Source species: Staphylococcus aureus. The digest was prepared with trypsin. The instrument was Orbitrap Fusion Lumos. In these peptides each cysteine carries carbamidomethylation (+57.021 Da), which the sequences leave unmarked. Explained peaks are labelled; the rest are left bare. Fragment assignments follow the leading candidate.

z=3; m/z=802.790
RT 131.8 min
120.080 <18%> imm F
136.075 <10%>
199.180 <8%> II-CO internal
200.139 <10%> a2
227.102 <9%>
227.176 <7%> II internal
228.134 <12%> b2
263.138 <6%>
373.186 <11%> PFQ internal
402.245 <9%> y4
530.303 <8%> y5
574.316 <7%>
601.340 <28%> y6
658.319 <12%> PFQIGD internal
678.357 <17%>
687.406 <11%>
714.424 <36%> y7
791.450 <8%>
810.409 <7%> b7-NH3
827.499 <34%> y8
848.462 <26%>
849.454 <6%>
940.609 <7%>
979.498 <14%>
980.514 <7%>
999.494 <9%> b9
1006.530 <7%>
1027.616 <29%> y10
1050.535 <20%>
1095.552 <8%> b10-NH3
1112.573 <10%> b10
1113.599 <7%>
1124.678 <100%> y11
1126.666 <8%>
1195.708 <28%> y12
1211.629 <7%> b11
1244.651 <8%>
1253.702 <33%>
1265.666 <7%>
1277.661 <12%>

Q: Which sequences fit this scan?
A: NLNPFQIGDIVAPSIILAQGIGR (99%)

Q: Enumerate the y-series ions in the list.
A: y4, y5, y6, y7, y8, y10, y11 and y12.